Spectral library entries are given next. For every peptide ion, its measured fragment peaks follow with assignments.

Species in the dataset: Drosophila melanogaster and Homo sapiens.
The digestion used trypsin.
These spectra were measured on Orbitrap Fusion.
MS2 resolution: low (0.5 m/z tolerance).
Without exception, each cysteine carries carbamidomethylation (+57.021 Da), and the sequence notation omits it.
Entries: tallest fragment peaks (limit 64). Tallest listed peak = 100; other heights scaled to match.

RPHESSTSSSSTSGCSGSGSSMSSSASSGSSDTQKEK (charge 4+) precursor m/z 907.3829
254.0	48	b2
298.8	19	?
301.1	24	?
375.1	32	?
389.6	31	?
412.1	18	?
416.7	20	?
441.8	29	b8++
467.2	20	?
501.0	22	?
507.1	25	?
520.0	59	b4
529.2	25	?
543.4	18	?
563.4	53	?
595.5	35	?
604.7	23	?
613.6	51	?
622.7	35	b12++
623.9	22	?
633.0	21	y5
657.1	42	?
666.4	36	b13++
686.3	34	?
702.8	29	?
760.8	20	?
776.3	21	?
779.3	22	?
795.1	18	b7 or y25+++
802.1	25	?
804.7	22	?
823.1	22	?
854.8	48	?
863.4	27	?
883.2	19	?
887.1	59	?
889.0	75	?
892.3	30	?
894.4	25	?
895.6	45	y18++
898.7	22	?
924.2	36	y19++
945.4	19	?
968.1	49	y20++
972.6	19	?
979.2	40	y9
988.8	21	?
992.2	24	?
996.4	54	y21++
997.5	30	?
1009.5	21	?
1012.2	28	?
1030.7	21	?
1040.1	38	y22++
1050.9	29	?
1057.2	22	?
1090.1	35	?
1112.9	24	?
1120.5	27	?
1121.2	25	?
1125.5	79	?
1148.6	100	y24++
1191.7	37	y25++
1330.7	20	?
Chance of being right: 0.99

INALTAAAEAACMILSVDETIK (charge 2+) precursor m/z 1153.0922
228.1	27	b2
299.1	100	b3
300.2	20	?
311.2	32	?
340.2	11	?
357.2	16	?
382.1	27	?
383.2	13	?
384.2	13	a4
400.1	14	?
412.2	21	b4
413.2	11	?
426.2	11	?
429.2	10	?
436.2	12	?
453.2	41	?
454.1	28	?
470.1	11	?
471.2	14	?
472.2	18	y4-H2O
490.1	12	y4
495.2	10	b5-H2O
496.2	15	b5-NH3
497.2	11	?
513.2	10	b5
521.2	10	?
524.2	19	?
525.2	33	?
539.2	17	?
542.2	35	?
549.1	11	?
566.2	15	b6-H2O
567.2	13	?
584.1	20	b6
595.2	13	?
596.2	25	?
605.2	40	y5
606.3	23	?
610.2	12	?
613.3	22	?
637.3	20	b7-H2O
638.2	19	?
655.2	12	b7
704.3	12	y6
705.3	11	?
708.3	14	b8-H2O
709.3	11	?
725.3	9	?
726.4	26	b8
742.2	13	?
791.3	60	y7
792.3	31	y7 13C
837.2	10	?
855.2	14	b9
904.3	41	y8
905.3	23	y8 13C
926.4	13	b10
1017.4	24	y9
1018.4	10	y9 13C
1148.6	22	y10
1309.5	12	?
1379.6	10	y12
1450.6	12	y13
1451.6	14	?
Chance of being right: 0.99

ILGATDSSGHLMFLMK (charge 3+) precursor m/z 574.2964
120.2	3	F immonium
129.2	18	y1-H2O
130.2	10	?
147.2	24	y1
171.2	9	?
185.2	4	?
199.3	92	a2
200.2	8	?
217.2	6	?
227.2	29	b2
228.2	3	?
230.2	6	?
242.2	4	?
260.2	4	y2-H2O
278.2	28	y2
279.1	4	?
284.2	6	b3
327.2	5	?
391.3	11	y3
392.3	4	y3 13C
460.3	4	y7++
488.8	3	y8++
532.4	4	y9++
538.4	13	y4
539.3	3	y4 13C
576.4	7	?
600.5	3	?
633.5	15	y11++
669.3	13	y5
670.3	4	y5 13C
674.9	8	?
684.0	35	y12++
685.0	8	?
713.3	6	?
719.5	12	y13++
730.0	4	?
738.8	11	y14-H2O++
739.4	7	?
748.0	100	y14++
748.9	15	?
782.4	11	y6
783.3	4	y6 13C
795.5	5	?
798.3	3	?
804.5	26	y15++
805.3	5	?
826.3	9	?
919.4	8	y7
920.3	3	y7 13C
939.4	3	b10
957.3	7	?
958.3	4	?
976.4	15	y8
977.4	6	y8 13C
1063.4	13	y9
1064.4	5	y9 13C
1089.4	3	?
1104.3	11	?
1105.3	5	?
1150.5	12	y10
1151.5	5	y10 13C
1217.4	9	?
1218.5	4	?
1265.5	5	y11
Chance of being right: 0.99

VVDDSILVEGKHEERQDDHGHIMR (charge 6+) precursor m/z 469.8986
110.3	51	H immonium
129.3	62	?
159.3	17	?
160.2	39	?
171.3	43	a2
173.3	25	?
175.3	40	y1
185.3	74	?
186.3	29	?
187.3	15	?
199.3	25	b2
201.3	34	?
203.2	14	?
205.3	20	?
213.3	23	?
231.3	35	?
258.3	17	?
278.9	23	y4++
300.2	29	?
306.3	16	y2
307.3	21	y5++
314.3	16	b3
318.2	25	?
359.5	15	?
375.9	53	y6++
379.3	24	?
399.2	24	?
416.1	29	?
417.2	21	?
419.3	36	y3
433.4	19	y7++
462.3	19	?
489.9	51	?
494.5	28	?
498.2	20	b5-H2O
510.3	15	?
516.3	32	b5
519.2	27	?
548.1	21	?
553.8	35	?
554.5	59	?
556.3	26	y4
581.2	32	?
588.4	36	?
603.8	21	?
613.3	45	y5
614.3	17	y5 13C
615.5	34	?
616.2	63	?
638.9	33	?
647.0	28	b12++
653.0	100	?
658.7	80	y16+++
691.8	38	y17+++
697.4	22	y11++
718.3	25	?
729.5	16	?
750.3	41	y6
751.3	19	y6 13C
761.9	35	y12++
789.2	19	?
830.5	58	y13++
831.4	22	?
910.2	15	?
Chance of being right: 0.99

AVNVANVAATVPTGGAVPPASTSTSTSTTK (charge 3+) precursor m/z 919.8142
171.1	3	b2
199.1	5	?
243.1	3	?
285.1	8	b3
286.1	3	?
313.2	5	?
328.2	4	?
337.1	5	?
356.2	7	?
366.1	3	b4-H2O
384.1	17	b4
436.2	3	y4
455.2	10	b5
483.2	10	?
484.2	4	?
500.1	3	?
552.2	3	b6-NH3
566.3	3	?
569.2	3	b6
584.5	4	?
585.2	4	?
615.4	3	?
623.1	3	?
624.3	8	y6
625.3	3	y6 13C
633.3	100	y13++ or b14++
634.3	22	?
651.2	8	?
652.4	4	?
655.2	3	?
668.2	9	b7
669.3	4	b7 13C
708.3	5	y7-NH3
715.2	3	?
722.3	4	b8-NH3
723.3	3	?
725.4	3	y7
726.2	4	?
739.3	5	b8
810.2	4	b9
822.3	3	?
874.5	3	y19++
875.3	3	?
893.3	5	b10-H2O
894.5	4	?
896.4	6	?
897.5	3	?
907.3	3	?
908.8	3	?
911.4	6	b10
913.5	3	y9
915.0	7	?
975.3	3	?
992.4	12	b11-H2O
993.4	6	?
1000.3	5	y10
1001.5	12	y22-NH3++ or y22-H2O++
1010.4	3	b11
1073.7	9	?
1168.4	5	y12
1169.4	4	y12 13C
1265.5	19	y13
1266.5	13	y13 13C
1267.6	3	?
Chance of being right: 0.99